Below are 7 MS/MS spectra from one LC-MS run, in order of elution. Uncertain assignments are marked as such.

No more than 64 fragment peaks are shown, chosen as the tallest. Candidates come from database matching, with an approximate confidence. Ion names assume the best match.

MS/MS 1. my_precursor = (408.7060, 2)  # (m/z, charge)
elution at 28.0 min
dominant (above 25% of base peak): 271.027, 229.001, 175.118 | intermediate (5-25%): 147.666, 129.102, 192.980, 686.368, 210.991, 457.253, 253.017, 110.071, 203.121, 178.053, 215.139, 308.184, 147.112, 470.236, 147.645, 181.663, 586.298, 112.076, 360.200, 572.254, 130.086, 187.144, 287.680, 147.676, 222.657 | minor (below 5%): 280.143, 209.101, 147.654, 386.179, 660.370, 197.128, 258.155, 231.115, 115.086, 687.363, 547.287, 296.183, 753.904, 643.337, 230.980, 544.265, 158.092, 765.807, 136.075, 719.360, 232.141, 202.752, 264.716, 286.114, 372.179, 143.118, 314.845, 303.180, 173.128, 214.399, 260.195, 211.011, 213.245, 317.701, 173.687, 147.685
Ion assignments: 158.092 is y1-NH3, 175.118 is y1, 203.121 is a2, 231.115 is b2, 232.141 is y2, 303.180 is y3, 360.200 is y4, 457.253 is y5, 586.298 is y6
Sequence: MVEPGAGR
Certainty: 90%
Formula: C33H57N11O11S | Monoisotopic mass: 815.3960 Da | Mass error: +1.8 ppm | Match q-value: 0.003 | Cleavage: one end was not made by the enzyme

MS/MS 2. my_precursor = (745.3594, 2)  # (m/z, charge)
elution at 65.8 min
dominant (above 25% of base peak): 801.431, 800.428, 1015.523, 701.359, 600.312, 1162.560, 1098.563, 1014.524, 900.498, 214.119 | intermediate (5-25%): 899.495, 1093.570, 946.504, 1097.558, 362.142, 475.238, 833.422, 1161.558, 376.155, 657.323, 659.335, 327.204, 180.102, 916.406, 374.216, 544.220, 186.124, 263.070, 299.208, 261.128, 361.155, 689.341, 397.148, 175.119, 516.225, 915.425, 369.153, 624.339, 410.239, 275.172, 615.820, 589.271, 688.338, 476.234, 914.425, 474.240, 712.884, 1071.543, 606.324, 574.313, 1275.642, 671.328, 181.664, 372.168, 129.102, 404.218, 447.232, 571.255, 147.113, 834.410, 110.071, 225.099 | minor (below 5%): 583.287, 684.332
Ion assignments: 110.071 is imm(H), 129.102 is y1-H2O, 147.113 is y1, 275.172 is y3, 369.153 is a4, 397.148 is b4, 404.218 is y4, 516.225 is a5, 544.220 is b5, 574.313 is y6, 615.820 is y11^2+, 659.335 is y12^2+, 833.422 is y8, 916.406 is b8, 946.504 is y9, 1093.570 is y10
Sequence: GDSHFIC[+57.0215]VVAEGAK
Certainty: 90%
Formula: C64H100N18O21S | Monoisotopic mass: 1488.7031 Da | Mass error: +0.8 ppm | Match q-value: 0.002

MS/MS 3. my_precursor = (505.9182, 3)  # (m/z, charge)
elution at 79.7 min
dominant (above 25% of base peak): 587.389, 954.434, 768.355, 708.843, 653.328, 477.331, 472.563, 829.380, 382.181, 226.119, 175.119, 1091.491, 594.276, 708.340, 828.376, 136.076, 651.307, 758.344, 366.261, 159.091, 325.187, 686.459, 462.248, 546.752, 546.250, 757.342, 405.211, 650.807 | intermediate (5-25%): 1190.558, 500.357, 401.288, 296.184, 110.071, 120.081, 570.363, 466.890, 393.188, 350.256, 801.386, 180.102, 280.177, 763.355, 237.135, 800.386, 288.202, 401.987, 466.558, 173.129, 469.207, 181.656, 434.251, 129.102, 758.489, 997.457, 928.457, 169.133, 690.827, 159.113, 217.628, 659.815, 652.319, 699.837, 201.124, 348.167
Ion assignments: 110.071 is imm(H), 120.081 is imm(F), 159.091 is imm(W), 169.133 is a2, 175.119 is y1, 325.187 is b3, 405.211 is y3, 462.248 is PQVH internal, 469.207 is y7-NH3^2+, 472.563 is y11^3+, 546.250 is y8^2+, 546.752 is y8^2+ isotope, 650.807 is y10-H2O^2+, 651.307 is y10-NH3^2+, 653.328 is y5, 659.815 is y10^2+, 708.340 is y11^2+, 708.843 is y11^2+ isotope, 763.355 is PQVHWD internal, 768.355 is y6, 954.434 is y7, 1091.491 is y8, 1190.558 is y9
Sequence: VPQVHWDFTTER isolated at M+1
Certainty: 99%
Formula: C69H99N19O20 | Monoisotopic mass: 1513.7314 Da | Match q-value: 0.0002

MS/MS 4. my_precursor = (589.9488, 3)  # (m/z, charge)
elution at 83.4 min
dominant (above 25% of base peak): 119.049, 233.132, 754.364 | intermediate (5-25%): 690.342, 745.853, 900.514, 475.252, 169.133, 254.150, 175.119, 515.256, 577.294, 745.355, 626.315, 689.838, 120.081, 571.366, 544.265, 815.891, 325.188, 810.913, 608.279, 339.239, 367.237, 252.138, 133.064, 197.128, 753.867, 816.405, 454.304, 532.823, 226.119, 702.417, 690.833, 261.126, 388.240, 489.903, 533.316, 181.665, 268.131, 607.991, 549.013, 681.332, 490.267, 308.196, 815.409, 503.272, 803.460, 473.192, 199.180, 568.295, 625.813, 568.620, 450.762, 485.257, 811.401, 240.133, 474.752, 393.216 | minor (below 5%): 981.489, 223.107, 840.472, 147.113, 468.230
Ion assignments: 120.081 is imm(F), 175.119 is y1, 197.128 is b2-CH4SO, 233.132 is a2, 252.138 is y4^2+, 261.126 is b2, 325.188 is b3-CH4SO, 388.240 is y3, 475.252 is y8^2+, 485.257 is y4-H2O, 503.272 is y4, 568.620 is precursor-CH4SO^3+, 625.813 is y11^2+, 681.332 is y12-H2O^2+, 690.342 is y12^2+, 745.355 is y13-H2O^2+, 745.853 is y13-NH3^2+, 754.364 is y13^2+, 810.913 is y14^2+
Sequence: M[+15.9949]LQESVDALFDN[+0.9840]GRR
Certainty: 98%
Formula: C73H118N22O27S | Monoisotopic mass: 1766.8257 Da | Mass error: -0.7 ppm | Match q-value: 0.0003

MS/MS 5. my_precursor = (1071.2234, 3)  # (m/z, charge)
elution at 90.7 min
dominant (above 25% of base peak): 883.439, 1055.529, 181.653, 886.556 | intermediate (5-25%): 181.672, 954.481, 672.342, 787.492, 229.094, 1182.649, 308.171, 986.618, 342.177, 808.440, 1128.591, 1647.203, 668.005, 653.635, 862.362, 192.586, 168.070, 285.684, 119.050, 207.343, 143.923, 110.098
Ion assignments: 308.171 is b3, 342.177 is VNQ internal, 672.342 is y6, 787.492 is b8, 883.439 is y8, 886.556 is b9, 954.481 is y9, 1055.529 is y10
Sequence: LGHPVLAVVVGSAVNQDGASN[+0.9840]GLTAPNGPSQQR
Certainty: 30%
Not ruled out: LGHPVLAVVVGSAVNQDGASNGLTAPNGPSQQR isolated at M+1 (20%); LGHPVLAVVVGSAVN[+0.9840]QDGASNGLTAPNGPSQQR (5%)
Deamidation and a 13C precursor both add about 1 Da.

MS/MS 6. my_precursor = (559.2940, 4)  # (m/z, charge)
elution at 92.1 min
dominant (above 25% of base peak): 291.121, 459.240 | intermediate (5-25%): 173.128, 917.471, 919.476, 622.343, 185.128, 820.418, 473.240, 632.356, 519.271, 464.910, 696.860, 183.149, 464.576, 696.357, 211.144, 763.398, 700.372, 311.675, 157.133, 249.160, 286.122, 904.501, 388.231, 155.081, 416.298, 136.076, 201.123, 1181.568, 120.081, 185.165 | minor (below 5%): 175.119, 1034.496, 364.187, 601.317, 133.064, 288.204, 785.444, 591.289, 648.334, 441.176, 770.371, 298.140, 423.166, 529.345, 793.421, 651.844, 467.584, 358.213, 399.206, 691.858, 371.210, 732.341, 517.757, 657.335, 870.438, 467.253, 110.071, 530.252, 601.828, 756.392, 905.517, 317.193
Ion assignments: 110.071 is imm(H), 120.081 is imm(F), 136.076 is imm(Y), 173.128 is a2, 201.123 is b2, 364.187 is b3, 416.298 is y3, 467.253 is y12^3+, 467.584 is y12^3+ isotope, 601.317 is y10^2+, 651.844 is y11^2+, 691.858 is y12-NH3^2+, 696.357 is b18^3+, 700.372 is y12^2+, 793.421 is y6, 870.438 is y15-NH3^2+
Sequence: TVYILDEPTTGLHFDDIRK isolated at M+1
Certainty: 90%
Formula: C101H157N25O32 | Monoisotopic mass: 2232.1426 Da | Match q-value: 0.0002

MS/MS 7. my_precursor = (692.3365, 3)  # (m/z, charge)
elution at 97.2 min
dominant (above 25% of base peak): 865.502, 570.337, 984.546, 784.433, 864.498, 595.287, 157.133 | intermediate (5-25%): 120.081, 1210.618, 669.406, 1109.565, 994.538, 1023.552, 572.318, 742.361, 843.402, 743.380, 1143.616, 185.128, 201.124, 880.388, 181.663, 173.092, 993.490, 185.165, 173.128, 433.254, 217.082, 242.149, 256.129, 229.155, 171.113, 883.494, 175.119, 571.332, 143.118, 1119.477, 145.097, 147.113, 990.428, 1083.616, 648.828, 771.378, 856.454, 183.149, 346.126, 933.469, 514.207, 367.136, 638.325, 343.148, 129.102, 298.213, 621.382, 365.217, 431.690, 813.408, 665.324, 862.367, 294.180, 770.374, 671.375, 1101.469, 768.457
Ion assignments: 120.081 is imm(F), 157.133 is a2, 185.128 is b2, 229.155 is y2, 298.213 is b3, 595.287 is y6, 671.375 is b7, 742.361 is y7, 843.402 is y8, 856.454 is b9, 880.388 is y17-NH3^2+, 990.428 is y9, 1101.469 is y10-H2O, 1119.477 is y10
Sequence: ALLSQSAANVEM[+15.9949]TFGDGHPI isolated at M+1
Certainty: 99%
Formula: C89H140N24O31S | Monoisotopic mass: 2072.9837 Da | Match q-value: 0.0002

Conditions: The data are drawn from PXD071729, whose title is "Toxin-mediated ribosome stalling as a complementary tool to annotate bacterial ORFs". Sample from Mycobacterium tuberculosis H37Rv. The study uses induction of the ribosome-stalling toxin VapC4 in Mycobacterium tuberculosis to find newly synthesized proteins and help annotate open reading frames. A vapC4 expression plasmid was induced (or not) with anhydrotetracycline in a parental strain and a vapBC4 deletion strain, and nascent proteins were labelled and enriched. The digesting enzyme was trypsin. The data come from Orbitrap Eclipse.